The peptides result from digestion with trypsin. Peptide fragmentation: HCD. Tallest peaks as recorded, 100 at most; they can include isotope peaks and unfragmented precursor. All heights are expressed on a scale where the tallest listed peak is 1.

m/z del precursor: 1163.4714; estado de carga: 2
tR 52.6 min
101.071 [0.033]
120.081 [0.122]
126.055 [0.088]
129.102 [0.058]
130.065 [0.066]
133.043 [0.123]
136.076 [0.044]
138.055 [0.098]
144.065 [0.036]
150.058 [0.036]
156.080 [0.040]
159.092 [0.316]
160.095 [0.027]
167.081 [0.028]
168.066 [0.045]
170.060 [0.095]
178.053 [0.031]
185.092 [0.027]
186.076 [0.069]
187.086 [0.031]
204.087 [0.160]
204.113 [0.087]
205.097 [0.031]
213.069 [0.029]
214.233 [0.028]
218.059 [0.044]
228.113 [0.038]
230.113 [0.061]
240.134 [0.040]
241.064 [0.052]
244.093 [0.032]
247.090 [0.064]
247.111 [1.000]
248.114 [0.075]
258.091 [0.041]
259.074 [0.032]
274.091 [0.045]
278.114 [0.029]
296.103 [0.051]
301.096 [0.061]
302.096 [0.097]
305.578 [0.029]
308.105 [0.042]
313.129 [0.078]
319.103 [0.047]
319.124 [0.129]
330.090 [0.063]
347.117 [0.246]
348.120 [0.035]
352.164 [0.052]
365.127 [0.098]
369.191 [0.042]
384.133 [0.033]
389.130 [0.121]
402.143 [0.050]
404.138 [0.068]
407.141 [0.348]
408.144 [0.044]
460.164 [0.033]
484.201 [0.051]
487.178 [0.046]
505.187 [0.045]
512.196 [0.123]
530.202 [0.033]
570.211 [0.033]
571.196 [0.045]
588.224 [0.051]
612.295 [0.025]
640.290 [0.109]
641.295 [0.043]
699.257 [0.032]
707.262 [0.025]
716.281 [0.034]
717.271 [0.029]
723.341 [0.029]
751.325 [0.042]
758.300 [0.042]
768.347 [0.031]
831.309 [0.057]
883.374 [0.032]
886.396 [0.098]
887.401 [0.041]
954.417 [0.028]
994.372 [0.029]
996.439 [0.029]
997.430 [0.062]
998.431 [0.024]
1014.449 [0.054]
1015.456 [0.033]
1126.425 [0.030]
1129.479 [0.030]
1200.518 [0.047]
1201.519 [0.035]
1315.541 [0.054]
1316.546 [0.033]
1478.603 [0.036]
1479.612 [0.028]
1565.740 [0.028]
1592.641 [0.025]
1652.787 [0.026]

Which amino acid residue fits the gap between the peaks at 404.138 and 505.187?
The gap equals 101.049 and corresponds to threonine (T), which has a residue mass of 101.048.

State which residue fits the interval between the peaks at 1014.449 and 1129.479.
The gap equals 115.030 and corresponds to aspartate (D), which has a residue mass of 115.027.

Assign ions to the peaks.
150.06 y1 +M; 247.11 y2 +P; 407.14 y3 +C(+57.02); 758.30 y6 +FGF; 886.40 y7 +K; 1014.45 y8 +Q; 1129.48 y9 +D; 1200.52 y10 +A; 1315.54 y11 +D; 1478.60 y12 +Y; 1592.64 y13 +N; 347.12 b2 +WC(+57.02); 404.14 b3 +G; 505.19 b4 +T; 1126.43 b9; 389.13 y3-H2O; 997.43 y8-NH3; 487.18 b4-H2O; 588.22 b5-H2O; 716.28 b6-H2O; 717.27 b6-NH3; 831.31 b7-NH3; 994.37 b8-NH3; 319.12 a2; 205.10 int. FG; 218.06 int. C(+57.02)G; 230.11 int. TQ; 244.09 int. DQ; 258.09 int. C(+57.02)P; 278.11 int. NY; 302.10 int. DAD; 308.11 int. FC(+57.02); 352.16 int. FGF; 365.13 int. GFC(+57.02); 512.20 int. FGFC(+57.02); 101.07 imm Q; 120.08 imm F; 133.04 imm C(cam); 136.08 imm Y; 159.09 imm W; 160.10 imm W M+1; 248.11 y2 M+1; 348.12 b2 M+1; 408.14 y3 M+1; 887.40 y7 M+1; 998.43 y8-NH3 M+1; 1015.46 y8 M+1; 1201.52 y10 M+1; 1316.55 y11 M+1; 1479.61 y12 M+1

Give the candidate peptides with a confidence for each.
1. WC(+57.02)GTTQNYDADQKFGFC(+57.02)PM - 99%

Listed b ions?
b2, b3, b4 and b9.

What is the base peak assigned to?
What appears at m/z 247.111 is y2, namely the last 2 residues (PM), charge 1+.

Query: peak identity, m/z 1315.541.
The identity of the m/z 1315.541 peak is y11: the last 11 residues (DADQKFGFCPM), charge 1+.